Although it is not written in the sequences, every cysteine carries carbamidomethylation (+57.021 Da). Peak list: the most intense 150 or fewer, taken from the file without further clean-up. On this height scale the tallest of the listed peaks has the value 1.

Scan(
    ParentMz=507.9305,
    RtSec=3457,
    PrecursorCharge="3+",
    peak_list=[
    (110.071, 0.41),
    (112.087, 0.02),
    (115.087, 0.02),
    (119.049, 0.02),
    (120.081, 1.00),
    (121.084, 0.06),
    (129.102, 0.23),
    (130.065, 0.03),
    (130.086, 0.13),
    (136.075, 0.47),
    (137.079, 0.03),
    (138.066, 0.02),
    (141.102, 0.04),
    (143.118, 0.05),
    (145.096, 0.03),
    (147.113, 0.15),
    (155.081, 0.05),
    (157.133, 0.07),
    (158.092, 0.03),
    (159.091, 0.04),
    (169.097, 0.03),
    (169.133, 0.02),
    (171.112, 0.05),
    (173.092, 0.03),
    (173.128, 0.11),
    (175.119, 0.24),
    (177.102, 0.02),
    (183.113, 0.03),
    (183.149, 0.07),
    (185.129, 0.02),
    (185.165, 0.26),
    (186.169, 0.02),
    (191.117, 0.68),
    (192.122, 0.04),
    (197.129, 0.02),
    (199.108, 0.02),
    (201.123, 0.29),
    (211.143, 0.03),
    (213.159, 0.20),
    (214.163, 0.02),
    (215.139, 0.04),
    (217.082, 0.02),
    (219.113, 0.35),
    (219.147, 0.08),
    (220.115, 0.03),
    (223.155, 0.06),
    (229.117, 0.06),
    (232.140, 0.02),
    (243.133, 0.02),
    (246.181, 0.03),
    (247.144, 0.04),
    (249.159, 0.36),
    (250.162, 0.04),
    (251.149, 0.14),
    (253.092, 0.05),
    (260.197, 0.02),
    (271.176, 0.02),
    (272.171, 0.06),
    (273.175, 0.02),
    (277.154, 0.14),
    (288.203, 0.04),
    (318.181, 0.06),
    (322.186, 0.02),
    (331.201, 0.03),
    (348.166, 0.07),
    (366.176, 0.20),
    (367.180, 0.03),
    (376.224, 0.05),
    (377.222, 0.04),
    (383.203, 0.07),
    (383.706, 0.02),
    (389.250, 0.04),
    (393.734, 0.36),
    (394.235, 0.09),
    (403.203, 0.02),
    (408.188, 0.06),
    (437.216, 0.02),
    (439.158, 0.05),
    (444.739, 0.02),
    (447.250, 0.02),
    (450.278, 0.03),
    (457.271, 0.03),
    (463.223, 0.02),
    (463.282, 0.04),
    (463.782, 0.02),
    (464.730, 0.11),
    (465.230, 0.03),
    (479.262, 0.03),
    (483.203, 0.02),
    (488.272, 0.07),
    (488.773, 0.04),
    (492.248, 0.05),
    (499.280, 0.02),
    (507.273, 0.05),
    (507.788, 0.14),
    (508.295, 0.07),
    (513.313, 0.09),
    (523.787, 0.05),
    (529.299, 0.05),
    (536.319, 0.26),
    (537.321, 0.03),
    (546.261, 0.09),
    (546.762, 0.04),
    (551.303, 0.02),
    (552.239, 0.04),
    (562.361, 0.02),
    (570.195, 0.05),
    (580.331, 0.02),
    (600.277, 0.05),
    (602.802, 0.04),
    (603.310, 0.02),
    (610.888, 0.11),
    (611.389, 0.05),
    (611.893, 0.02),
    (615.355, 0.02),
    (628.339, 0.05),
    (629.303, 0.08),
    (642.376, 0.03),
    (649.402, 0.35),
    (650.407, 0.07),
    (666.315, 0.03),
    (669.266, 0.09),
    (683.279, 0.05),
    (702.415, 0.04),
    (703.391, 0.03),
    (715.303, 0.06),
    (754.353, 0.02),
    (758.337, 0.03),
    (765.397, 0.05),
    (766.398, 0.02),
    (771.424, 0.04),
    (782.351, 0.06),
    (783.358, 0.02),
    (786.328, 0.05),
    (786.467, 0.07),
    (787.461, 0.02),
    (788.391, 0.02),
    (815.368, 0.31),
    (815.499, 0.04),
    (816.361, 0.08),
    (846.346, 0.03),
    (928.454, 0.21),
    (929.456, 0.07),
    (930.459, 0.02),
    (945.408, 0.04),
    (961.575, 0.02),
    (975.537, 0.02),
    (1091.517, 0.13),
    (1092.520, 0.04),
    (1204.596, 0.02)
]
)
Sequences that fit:
1. AFVLYLGEHDMVK, 99%
PTMs: none; Error: -0.0 ppm; Share of listed intensity explained: 53%; Order not shown by the fragments: A1-F2, G7-E8, D10-M11
Peak annotations:
m/z 110.07: Imm-H
m/z 120.08: Imm-F
m/z 121.08: Imm-F isotope
m/z 129.10: y1-H2O
m/z 130.09: y1-NH3
m/z 136.08: Imm-Y
m/z 137.08: Imm-Y isotope
m/z 143.12: LG-CO internal
m/z 147.11: y1
m/z 171.11: LG internal
m/z 185.17: VL-CO internal
m/z 186.17: VL-CO internal isotope
m/z 191.12: a2
m/z 192.12: a2 isotope
m/z 213.16: VL internal
m/z 214.16: VL internal isotope
m/z 219.11: b2
m/z 219.15: FV-CO internal
m/z 220.12: b2 isotope
m/z 246.18: y2
m/z 247.14: FV internal
m/z 249.16: LY-CO internal
m/z 250.16: LY-CO internal isotope
m/z 253.09: HD internal
m/z 277.15: LY internal
m/z 318.18: b3
m/z 376.22: VLY internal
m/z 408.19: y7++
m/z 437.22: LGEH internal
m/z 439.16: GEHD internal
m/z 464.73: y8++
m/z 465.23: y8++ isotope
m/z 483.20: HDMV internal
m/z 492.25: y4
m/z 546.26: y9++
m/z 546.76: y9++ isotope
m/z 602.80: y10++
m/z 629.30: y5
m/z 815.37: y7
m/z 928.45: y8
m/z 929.46: y8 isotope
m/z 930.46: y8 2nd isotope
m/z 1091.52: y9
m/z 1092.52: y9 isotope
m/z 1204.60: y10

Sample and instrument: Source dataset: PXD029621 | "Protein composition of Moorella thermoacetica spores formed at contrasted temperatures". The sample was taken from Moorella thermoacetica ATCC 39073. Sample details: strain: ATCC 39073; material: spores; treatment: sporulation at 55 °C; medium: meat liver agar; extract: total spore protein extract. enzyme=trypsin. How were the spectra acquired? On Exactive Plus, using HCD.